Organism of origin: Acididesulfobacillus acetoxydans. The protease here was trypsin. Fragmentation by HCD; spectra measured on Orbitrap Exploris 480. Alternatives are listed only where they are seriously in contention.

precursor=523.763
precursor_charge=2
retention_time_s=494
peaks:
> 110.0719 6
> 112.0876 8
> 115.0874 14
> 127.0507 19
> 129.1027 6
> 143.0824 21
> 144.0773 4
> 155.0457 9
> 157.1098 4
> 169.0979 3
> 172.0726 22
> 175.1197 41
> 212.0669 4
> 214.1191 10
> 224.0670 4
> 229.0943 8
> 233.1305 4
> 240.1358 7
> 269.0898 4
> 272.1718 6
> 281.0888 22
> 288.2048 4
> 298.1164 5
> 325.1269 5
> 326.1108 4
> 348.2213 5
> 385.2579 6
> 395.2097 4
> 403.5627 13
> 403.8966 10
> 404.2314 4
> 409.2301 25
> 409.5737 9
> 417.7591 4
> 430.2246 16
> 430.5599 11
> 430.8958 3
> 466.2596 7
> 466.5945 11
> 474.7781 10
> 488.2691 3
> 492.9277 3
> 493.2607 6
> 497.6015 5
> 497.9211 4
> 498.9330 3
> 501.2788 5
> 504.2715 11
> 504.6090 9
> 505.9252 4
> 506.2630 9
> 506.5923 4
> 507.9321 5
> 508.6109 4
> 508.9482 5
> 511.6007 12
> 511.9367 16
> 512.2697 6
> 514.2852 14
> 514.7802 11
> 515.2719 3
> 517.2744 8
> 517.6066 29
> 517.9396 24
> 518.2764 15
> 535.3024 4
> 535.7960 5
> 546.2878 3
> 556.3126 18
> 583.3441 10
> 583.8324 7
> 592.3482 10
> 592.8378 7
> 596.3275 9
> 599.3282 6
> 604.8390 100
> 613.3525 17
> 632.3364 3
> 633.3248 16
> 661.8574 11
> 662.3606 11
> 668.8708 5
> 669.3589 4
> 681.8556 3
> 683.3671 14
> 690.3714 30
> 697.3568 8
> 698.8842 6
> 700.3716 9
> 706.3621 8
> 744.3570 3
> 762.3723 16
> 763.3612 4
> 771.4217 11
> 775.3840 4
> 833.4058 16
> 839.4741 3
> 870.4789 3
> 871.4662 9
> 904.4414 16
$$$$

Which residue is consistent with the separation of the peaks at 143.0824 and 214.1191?
Gap: 71.0367 | Match: alanine (A) | Residue mass: 71.0371

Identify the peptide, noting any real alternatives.
1) AAAAESEELR: secure

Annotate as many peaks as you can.
- 112.0876: immonium R-NH3
- 115.0874: a2
- 143.0824: b2
- 157.1098: y1-H2O
- 175.1197: y1
- 214.1191: b3
- 288.2048: y2
- 546.2878: y4
- 633.3248: y5
- 744.3570: y6-H2O
- 762.3723: y6
- 833.4058: y7
- 904.4414: y8

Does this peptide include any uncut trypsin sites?
None present.

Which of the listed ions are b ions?
b2 and b3.

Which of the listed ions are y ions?
y1, y2, y4, y5, y6, y7 and y8.